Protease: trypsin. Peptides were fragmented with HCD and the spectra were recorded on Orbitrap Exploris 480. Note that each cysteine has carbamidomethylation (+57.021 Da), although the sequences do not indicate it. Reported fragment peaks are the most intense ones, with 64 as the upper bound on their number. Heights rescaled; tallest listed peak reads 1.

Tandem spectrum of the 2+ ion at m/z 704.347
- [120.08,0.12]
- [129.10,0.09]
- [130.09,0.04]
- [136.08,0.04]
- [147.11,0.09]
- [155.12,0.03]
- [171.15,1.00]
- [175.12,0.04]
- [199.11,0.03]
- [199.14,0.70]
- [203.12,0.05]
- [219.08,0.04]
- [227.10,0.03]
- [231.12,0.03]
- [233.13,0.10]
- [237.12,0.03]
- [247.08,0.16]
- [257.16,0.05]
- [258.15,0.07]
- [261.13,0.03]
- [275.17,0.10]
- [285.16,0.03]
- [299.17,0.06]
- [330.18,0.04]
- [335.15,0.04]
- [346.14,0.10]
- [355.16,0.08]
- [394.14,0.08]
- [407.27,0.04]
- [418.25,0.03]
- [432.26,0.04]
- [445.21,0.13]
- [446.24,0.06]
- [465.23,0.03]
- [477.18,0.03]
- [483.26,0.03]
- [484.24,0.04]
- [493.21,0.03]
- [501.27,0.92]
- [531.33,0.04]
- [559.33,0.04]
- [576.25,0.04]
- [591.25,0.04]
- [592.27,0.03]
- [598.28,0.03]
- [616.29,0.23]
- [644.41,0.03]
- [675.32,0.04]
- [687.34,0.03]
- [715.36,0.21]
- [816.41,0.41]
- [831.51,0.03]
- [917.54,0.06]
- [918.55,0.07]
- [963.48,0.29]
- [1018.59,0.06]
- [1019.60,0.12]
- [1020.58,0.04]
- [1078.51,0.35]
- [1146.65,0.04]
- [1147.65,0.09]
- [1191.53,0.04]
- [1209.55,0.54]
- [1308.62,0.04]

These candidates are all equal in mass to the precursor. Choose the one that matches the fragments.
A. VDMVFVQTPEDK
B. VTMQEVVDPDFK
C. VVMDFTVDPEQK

Pick C, VVMDFTVDPEQK.

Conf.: 99%
Matched peaks: {"147.11": "y1", "275.17": "y2", "501.27": "y4", "616.29": "y5", "715.36": "y6", "816.41": "y7", "963.48": "y8", "1078.51": "y9", "1209.55": "y10", "1308.62": "y11", "199.14": "b2", "330.18": "b3", "445.21": "b4", "129.10": "y1-H2O", "130.09": "y1-NH3", "257.16": "y2-H2O", "258.15": "y2-NH3", "483.26": "y4-H2O", "484.24": "y4-NH3", "598.28": "y5-H2O", "1191.53": "y10-H2O", "675.32": "b6-H2O", "171.15": "a2", "199.11": "PE-CO internal", "203.12": "VM-CO internal", "219.08": "MD-CO internal", "227.10": "PE internal", "231.12": "VM internal", "247.08": "MD internal", "346.14": "VMD internal", "355.16": "PEQ internal", "394.14": "MDF internal", "493.21": "VMDF internal", "120.08": "imm(F)"}